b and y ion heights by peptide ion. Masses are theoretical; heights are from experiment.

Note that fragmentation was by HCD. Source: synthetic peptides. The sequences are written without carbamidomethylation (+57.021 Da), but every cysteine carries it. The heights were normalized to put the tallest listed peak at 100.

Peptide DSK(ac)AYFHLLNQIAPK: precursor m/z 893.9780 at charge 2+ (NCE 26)
147.11 : 6.0 = y1
244.17 : 100.0 = y2
315.20 : 42.0 = y3
373.17 : 20.0 = b3
428.29 : 5.0 = y4
444.21 : 27.0 = b4
517.31 : 3.0 = y9++
556.35 : 3.0 = y5
590.85 : 5.0 = y10++
607.27 : 10.0 = b5
616.31 : 5.0 = b10++
670.39 : 13.0 = y6
672.38 : 10.0 = y11++
680.34 : 25.0 = b11++
707.90 : 13.0 = y12++
736.88 : 6.0 = b12++
754.34 : 6.0 = b6
772.40 : 4.0 = b13++
783.47 : 18.0 = y7
792.95 : 12.0 = y13++
836.46 : 27.0 = y14++
891.40 : 18.0 = b7
896.56 : 22.0 = y8
1004.48 : 20.0 = b8
1033.62 : 38.0 = y9
1117.57 : 18.0 = b9
1180.68 : 29.0 = y10
1231.61 : 9.0 = b10
1343.75 : 24.0 = y11
1359.67 : 20.0 = b11
1414.78 : 13.0 = y12
1472.75 : 30.0 = b12
1543.79 : 68.0 = b13

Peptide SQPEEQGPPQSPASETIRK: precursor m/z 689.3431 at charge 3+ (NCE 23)
216.10 : 35.0 = b2
451.26 : 1.0 = y8++
655.86 : 5.0 = y12++
684.37 : 8.0 = y13++
699.29 : 1.0 = b6
748.40 : 3.0 = y14++
812.92 : 4.0 = y15++
877.44 : 2.0 = y16++
925.97 : 100.0 = y17++

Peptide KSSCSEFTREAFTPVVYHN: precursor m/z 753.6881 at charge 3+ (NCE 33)
133.06 : 8.0 = y1
216.13 : 8.0 = b2
270.12 : 100.0 = y2
303.17 : 2.0 = b3
364.69 : 3.0 = y6++
433.18 : 32.0 = y3
532.25 : 11.0 = y4
542.25 : 2.0 = b9++
606.77 : 3.0 = b10++
631.32 : 2.0 = y5
642.29 : 6.0 = b11++
679.27 : 2.0 = b6
715.82 : 10.0 = b12++
728.37 : 13.0 = y6
766.35 : 29.0 = b13++
790.90 : 2.0 = y13++
814.87 : 12.0 = b14++
829.42 : 3.0 = y7
855.42 : 6.0 = y14++
864.41 : 32.0 = b15++
898.93 : 3.0 = y15++
913.94 : 17.0 = b16++
976.49 : 1.0 = y8
978.95 : 2.0 = y16++
995.47 : 6.0 = b17++
1022.47 : 4.0 = y17++
1065.98 : 8.0 = y18++
1283.57 : 1.0 = b11

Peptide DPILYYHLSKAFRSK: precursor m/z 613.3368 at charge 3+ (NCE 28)
147.11 : 3.0 = y1
213.09 : 17.0 = b2
326.17 : 30.0 = b3
390.25 : 2.0 = y3
412.24 : 2.0 = y7++
439.26 : 11.0 = b4
451.72 : 2.0 = b7++
468.78 : 3.0 = y8++
537.31 : 13.0 = y4
602.32 : 3.0 = b5
608.35 : 6.0 = y5
618.85 : 23.0 = y10++
700.38 : 75.0 = y11++
736.45 : 2.0 = y6
756.92 : 100.0 = y12++
813.46 : 35.0 = y13++
823.48 : 7.0 = y7
936.56 : 4.0 = y8
1073.62 : 2.0 = y9

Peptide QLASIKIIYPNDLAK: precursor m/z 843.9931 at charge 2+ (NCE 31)
147.11 : 43.8 = y1
218.15 : 37.5 = y2
242.15 : 37.5 = b2
313.19 : 37.5 = b3
331.23 : 25.0 = y3
400.22 : 18.8 = b4
446.26 : 6.2 = y4
657.36 : 100.0 = y6
754.48 : 12.5 = b7
820.42 : 75.0 = y7
867.57 : 12.5 = b8
933.50 : 75.0 = y8
1030.63 : 18.8 = b9
1046.59 : 68.8 = y9
1174.68 : 68.8 = y10
1374.80 : 18.8 = y12
1445.84 : 18.8 = y13

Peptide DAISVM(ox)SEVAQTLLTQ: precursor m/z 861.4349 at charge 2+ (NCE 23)
147.08 : 69.0 = y1
187.07 : 7.0 = b2
248.12 : 100.0 = y2
300.16 : 12.0 = b3
361.21 : 24.0 = y3
387.19 : 5.0 = b4
474.29 : 7.0 = y4
486.26 : 4.0 = b5
575.34 : 10.0 = y5
633.29 : 5.0 = b6
703.40 : 5.0 = y6
774.44 : 13.0 = y7
849.37 : 7.0 = b8
948.43 : 15.0 = b9
1019.47 : 11.0 = b10
1089.58 : 6.0 = y10
1147.53 : 10.0 = b11
1248.58 : 9.0 = b12
1361.66 : 6.0 = b13
1474.75 : 6.0 = b14

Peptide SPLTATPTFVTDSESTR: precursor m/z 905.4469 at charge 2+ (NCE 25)
185.09 : 5.0 = b2
298.18 : 11.0 = b3
363.20 : 2.0 = y3
399.22 : 15.0 = b4
470.26 : 16.0 = b5
571.31 : 36.0 = b6
579.27 : 6.0 = y5
620.30 : 6.0 = y11++
670.82 : 4.0 = y12++
694.30 : 2.0 = y6
756.86 : 2.0 = y14++
769.41 : 1.0 = b8
795.35 : 8.0 = y7
813.40 : 2.0 = y15++
861.93 : 3.0 = y16++
894.42 : 7.0 = y8
916.48 : 2.0 = b9
1015.55 : 2.0 = b10
1041.48 : 4.0 = y9
1142.53 : 4.0 = y10
1231.62 : 1.0 = b12
1239.59 : 100.0 = y11
1340.63 : 32.0 = y12
1411.67 : 16.0 = y13
1512.72 : 11.0 = y14
1625.80 : 2.0 = y15

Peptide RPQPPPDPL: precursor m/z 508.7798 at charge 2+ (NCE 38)
229.15 : 90.0 = y2
240.14 : 14.0 = b4++
254.16 : 13.0 = b2
288.67 : 3.0 = b5++
337.19 : 1.0 = b6++
382.22 : 36.0 = b3
479.27 : 4.0 = b4
538.29 : 6.0 = y5
576.33 : 1.0 = b5
635.34 : 1.0 = y6
673.38 : 3.0 = b6
788.40 : 100.0 = b7

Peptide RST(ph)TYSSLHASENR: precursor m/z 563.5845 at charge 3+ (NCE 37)
175.12 : 51.0 = y1
244.14 : 7.0 = b2
289.16 : 19.0 = y2
357.17 : 44.0 = y6++
418.20 : 4.0 = y3
500.74 : 3.0 = y9++
505.24 : 46.0 = y4
526.20 : 3.0 = b4
557.24 : 3.0 = b9++
576.27 : 100.0 = y5
689.27 : 3.0 = b5
713.33 : 50.0 = y6
826.42 : 4.0 = y7
863.33 : 4.0 = b7
913.45 : 5.0 = y8
976.41 : 3.0 = b8
1000.48 : 4.0 = y9

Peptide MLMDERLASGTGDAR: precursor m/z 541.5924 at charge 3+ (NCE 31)
175.12 : 8.0 = y1
245.13 : 16.0 = b2
246.16 : 37.0 = y2
418.20 : 3.0 = y4
502.27 : 4.0 = y10++
519.25 : 2.0 = y5
566.79 : 44.0 = y11++
576.27 : 4.0 = y6
624.30 : 24.0 = y12++
663.31 : 6.0 = y7
689.82 : 100.0 = y13++
734.34 : 3.0 = y8
746.36 : 39.0 = y14++
847.43 : 2.0 = y9
1247.60 : 2.0 = y12

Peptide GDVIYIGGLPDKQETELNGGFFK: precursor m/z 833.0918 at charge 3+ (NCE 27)
147.11 : 3.0 = y1
173.06 : 1.0 = b2
272.12 : 54.5 = b3
294.18 : 6.1 = y2
385.21 : 30.3 = b4
441.25 : 2.0 = y3
498.27 : 3.0 = y4
548.27 : 30.3 = b5
555.29 : 7.1 = y5
661.36 : 12.1 = b6
669.34 : 12.1 = y6
699.36 : 6.1 = y12++
718.38 : 3.0 = b7
743.38 : 2.0 = b14++
775.40 : 4.0 = b8
782.42 : 10.1 = y7
805.40 : 48.5 = y14++
861.94 : 6.1 = y15++
888.48 : 6.1 = b9
890.45 : 21.2 = y16++
911.46 : 11.1 = y8
918.96 : 100.0 = y17++
975.50 : 58.6 = y18++
1012.51 : 14.1 = y9
1057.03 : 70.7 = y19++
1113.58 : 14.1 = y20++
1141.55 : 6.1 = y10
1269.61 : 4.0 = y11
1397.71 : 1.0 = y12
1609.79 : 5.1 = y14